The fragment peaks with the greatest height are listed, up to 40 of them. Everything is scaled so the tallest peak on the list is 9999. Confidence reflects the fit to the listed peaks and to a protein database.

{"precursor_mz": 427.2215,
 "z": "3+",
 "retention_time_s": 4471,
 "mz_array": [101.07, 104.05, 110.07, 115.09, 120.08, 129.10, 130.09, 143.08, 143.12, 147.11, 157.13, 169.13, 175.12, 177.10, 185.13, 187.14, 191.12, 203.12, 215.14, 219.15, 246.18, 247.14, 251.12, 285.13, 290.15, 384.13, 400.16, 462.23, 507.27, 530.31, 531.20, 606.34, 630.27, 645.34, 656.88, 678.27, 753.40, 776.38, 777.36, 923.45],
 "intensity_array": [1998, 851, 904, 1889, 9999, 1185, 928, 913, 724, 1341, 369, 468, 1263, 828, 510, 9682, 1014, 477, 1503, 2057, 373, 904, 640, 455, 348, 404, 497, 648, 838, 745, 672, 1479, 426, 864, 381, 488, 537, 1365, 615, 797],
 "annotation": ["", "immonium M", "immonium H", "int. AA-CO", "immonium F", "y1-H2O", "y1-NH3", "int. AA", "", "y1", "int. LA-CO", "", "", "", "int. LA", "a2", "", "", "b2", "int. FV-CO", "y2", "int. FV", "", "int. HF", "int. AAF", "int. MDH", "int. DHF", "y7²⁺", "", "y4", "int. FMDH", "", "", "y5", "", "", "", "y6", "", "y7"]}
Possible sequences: {"TLAAFMDHFVK": 0.99}
Chemical formula: C60H90N14O15S | Precursor error: -0.3 ppm | Intensity explained: 77% | Cleavages seen: 7 of 10 | Source protein: Phosphoserine aminotransferase (serC, Q1D2L9) | Neutral mass: 1278.643 Da | Residues the ladder does not order: T1-L2, H8-F9

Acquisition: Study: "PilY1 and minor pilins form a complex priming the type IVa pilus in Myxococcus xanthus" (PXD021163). Material from Myxococcus xanthus DK 1622 was analysed. Sample conditions: strain: DK1622 derivative. Proteins were cut into peptides with trypsin. Spectra were acquired on Q Exactive.